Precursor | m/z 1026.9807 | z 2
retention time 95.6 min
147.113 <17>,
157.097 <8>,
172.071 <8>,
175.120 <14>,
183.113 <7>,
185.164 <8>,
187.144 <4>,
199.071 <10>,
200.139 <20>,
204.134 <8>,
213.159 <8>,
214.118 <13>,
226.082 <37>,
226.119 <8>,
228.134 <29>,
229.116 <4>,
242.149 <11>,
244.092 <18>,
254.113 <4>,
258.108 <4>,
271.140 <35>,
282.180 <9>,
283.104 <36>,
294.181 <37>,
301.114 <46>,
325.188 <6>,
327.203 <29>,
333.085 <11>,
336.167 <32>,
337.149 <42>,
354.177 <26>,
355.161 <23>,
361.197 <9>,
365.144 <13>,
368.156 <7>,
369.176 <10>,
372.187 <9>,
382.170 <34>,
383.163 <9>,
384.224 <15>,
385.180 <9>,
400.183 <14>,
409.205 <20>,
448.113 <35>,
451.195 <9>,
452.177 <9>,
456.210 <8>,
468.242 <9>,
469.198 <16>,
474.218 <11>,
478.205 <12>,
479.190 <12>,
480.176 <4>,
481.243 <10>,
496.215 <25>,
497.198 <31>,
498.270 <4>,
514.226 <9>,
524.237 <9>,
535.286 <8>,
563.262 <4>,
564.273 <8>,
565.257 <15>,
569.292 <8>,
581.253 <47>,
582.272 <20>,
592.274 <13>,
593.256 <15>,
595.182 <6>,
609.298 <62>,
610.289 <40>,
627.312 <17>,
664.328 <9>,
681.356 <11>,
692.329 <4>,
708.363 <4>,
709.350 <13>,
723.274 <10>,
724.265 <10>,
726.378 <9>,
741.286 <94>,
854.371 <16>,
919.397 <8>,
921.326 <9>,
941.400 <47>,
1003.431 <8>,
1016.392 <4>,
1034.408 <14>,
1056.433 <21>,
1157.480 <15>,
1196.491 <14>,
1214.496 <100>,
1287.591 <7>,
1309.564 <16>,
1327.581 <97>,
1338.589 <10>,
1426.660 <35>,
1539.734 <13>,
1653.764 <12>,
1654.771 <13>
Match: ENGVNLVLGTDSIC(+57.02)GDDFK
Est. probability: 0.99
PTMs: carbamidomethylation on C14
Formula: C86H137N23O33S
Calculated monoisotopic mass: 2051.9470 Da
Error: -0.1 ppm
Explained intensity: 70%
Cleavages seen: 17 of 18
Neutral mass: 2051.947 Da
Order not shown by the fragments: E1-N2
Interpreted peaks: 1214.50 y11, 1327.58 y12, 741.29 y6, 609.30 b6-H2O, 941.40 y8, 581.25 y5, 301.11 b3, 610.29 b6-NH3, 226.08 b2-H2O, 294.18 y2, 283.10 b3-H2O, 271.14 internal NGV, 1426.66 y13, 448.11 internal C(+57.02)GDD, 382.17 b4-H2O, 497.20 b5-NH3, 228.13 internal NL, 327.20 internal VNL, 496.22 b5-H2O, 1056.43 y9, 200.14 internal NL-CO, 409.21 y3, 244.09 b2, 147.11 y1, 627.31 b6, 854.37 y7, 1309.56 y12-H2O, 384.22 internal GVNL, 1157.48 y10, 1196.49 y11-H2O, 400.18 b4, 1539.73 y14, 709.35 b7-NH3, 1654.77 y15 13C, 214.12 internal VN, 1653.76 y15, 333.09 internal C(+57.02)GD, 724.27 y6-NH3, 723.27 y6-H2O, 726.38 b7, 524.24 y4, 372.19 a4, 514.23 b5, 385.18 internal NGVN, 157.10 internal GV, 185.16 internal LV-CO, 213.16 internal LV, 172.07 internal NG, 708.36 b7-H2O

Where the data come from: Conditions of this sample: organism: human gut metagenome; material: feces. The protease here was trypsin. The data come from Q Exactive HF.